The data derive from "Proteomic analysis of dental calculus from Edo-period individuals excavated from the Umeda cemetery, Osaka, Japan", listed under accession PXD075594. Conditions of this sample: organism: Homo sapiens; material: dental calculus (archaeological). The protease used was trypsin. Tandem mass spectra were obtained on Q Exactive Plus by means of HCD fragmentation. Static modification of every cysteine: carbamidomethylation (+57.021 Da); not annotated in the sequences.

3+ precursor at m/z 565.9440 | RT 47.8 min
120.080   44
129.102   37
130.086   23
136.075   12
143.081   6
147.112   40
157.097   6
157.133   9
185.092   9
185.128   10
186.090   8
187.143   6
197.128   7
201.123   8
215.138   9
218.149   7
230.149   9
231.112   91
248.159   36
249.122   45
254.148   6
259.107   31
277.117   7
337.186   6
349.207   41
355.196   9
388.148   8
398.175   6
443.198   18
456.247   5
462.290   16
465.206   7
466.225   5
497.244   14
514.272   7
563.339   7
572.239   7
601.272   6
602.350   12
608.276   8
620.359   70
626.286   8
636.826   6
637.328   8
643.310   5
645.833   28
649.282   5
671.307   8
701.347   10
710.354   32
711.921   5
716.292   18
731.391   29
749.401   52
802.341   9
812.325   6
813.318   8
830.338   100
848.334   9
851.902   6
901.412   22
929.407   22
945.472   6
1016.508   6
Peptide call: EFEGRDNVEGTLTTK
P(correct): 0.99
Could also be: none
Modifications: none
Chemical formula: C71H114N20O28
Calculated mass: 1694.8111 Da
Error: -0.6 ppm
Share of listed intensity explained: 69%
Bond coverage: 9 of 14
Residues the ladder does not order: E1-F2, G4-V8
Explained peaks: 147.11 [y1]; 248.16 [y2]; 349.21 [y3]; 462.29 [y4]; 563.34 [y5]; 620.36 [y6]; 749.40 [y7]; 645.83 [y12^2]; 710.35 [y13^2]; 277.12 [b2]; 129.10 [y1-H2O]; 130.09 [y1-NH3]; 230.15 [y2-H2O]; 602.35 [y6-H2O]; 731.39 [y7-H2O]; 636.83 [y12-H2O^2]; 701.35 [y13-H2O^2]; 259.11 [b2-H2O]; 388.15 [b3-H2O]; 601.27 [b5-H2O]; 716.29 [b6-H2O]; 830.34 [b7-H2O]; 929.41 [b8-H2O]; 465.21 [b8-H2O^2]; 249.12 [a2]; 187.14 [internal-TL-CO]; 197.13 [internal-TL-H2O]; 215.14 [internal-TL]; 443.20 [internal-GRDN]; 120.08 [imm(F)]; 637.33 [y12-H2O^2 M+1]